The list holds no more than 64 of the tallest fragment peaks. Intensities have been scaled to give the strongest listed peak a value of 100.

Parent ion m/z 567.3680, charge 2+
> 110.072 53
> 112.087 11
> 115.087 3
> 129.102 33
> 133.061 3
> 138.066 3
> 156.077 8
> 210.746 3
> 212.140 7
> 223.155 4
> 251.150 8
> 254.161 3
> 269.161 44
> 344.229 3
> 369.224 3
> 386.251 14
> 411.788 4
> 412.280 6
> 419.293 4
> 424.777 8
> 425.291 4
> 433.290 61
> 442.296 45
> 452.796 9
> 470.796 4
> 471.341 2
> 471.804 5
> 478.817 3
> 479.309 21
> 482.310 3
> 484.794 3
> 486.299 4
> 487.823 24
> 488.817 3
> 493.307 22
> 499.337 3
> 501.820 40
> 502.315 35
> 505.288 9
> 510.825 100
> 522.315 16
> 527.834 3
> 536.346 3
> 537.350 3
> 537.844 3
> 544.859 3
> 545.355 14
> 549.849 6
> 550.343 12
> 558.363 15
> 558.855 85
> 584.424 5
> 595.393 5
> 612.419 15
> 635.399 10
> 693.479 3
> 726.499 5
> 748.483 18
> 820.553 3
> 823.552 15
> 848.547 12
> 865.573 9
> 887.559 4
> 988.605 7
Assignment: KTRIIPRHL
Estimated confidence: 99%
PTMs: none; Molecular formula: C51H92N18O11; Error: +1.9 ppm; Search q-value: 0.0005; Neutral mass: 1132.721 Da; Peptide ends: one end was not made by the enzyme
Fragment annotation:
> 110.072 53 = Imm-H
> 112.087 11 = Imm-R-NH3
> 115.087 3 = ?
> 129.102 33 = ?
> 133.061 3 = ?
> 138.066 3 = ?
> 156.077 8 = ?
> 210.746 3 = ?
> 212.140 7 = b2-H2O
> 223.155 4 = ?
> 251.150 8 = y2-H2O
> 254.161 3 = int PR
> 269.161 44 = y2
> 344.229 3 = ?
> 369.224 3 = b3-NH3
> 386.251 14 = b3
> 411.788 4 = ?
> 412.280 6 = ?
> 419.293 4 = ?
> 424.777 8 = b7-NH3 2+
> 425.291 4 = ?
> 433.290 61 = b7 2+
> 442.296 45 = ?
> 452.796 9 = y7 2+
> 470.796 4 = ?
> 471.341 2 = a4
> 471.804 5 = ?
> 478.817 3 = ?
> 479.309 21 = ?
> 482.310 3 = b4-NH3
> 484.794 3 = ?
> 486.299 4 = ?
> 487.823 24 = ?
> 488.817 3 = ?
> 493.307 22 = b8-NH3 2+
> 499.337 3 = b4
> 501.820 40 = b8 2+
> 502.315 35 = ?
> 505.288 9 = y4-NH3
> 510.825 100 = ?
> 522.315 16 = y4
> 527.834 3 = ?
> 536.346 3 = ?
> 537.350 3 = ?
> 537.844 3 = ?
> 544.859 3 = ?
> 545.355 14 = ?
> 549.849 6 = ?
> 550.343 12 = ?
> 558.363 15 = precursor-H2O 2+
> 558.855 85 = precursor-NH3 2+
> 584.424 5 = a5
> 595.393 5 = b5-NH3
> 612.419 15 = b5
> 635.399 10 = y5
> 693.479 3 = ?
> 726.499 5 = ?
> 748.483 18 = y6
> 820.553 3 = ?
> 823.552 15 = ?
> 848.547 12 = b7-NH3
> 865.573 9 = b7
> 887.559 4 = y7-NH3
> 988.605 7 = y8-NH3

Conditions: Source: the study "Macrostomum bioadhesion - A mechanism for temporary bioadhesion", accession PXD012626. The analysed material came from Macrostomum lignano. Conditions of this sample: strain: DV1; material: tail tissue; extract: deglycosylated. Protease for the digest: Lys-N. Note that the data were acquired on Q Exactive with HCD fragmentation.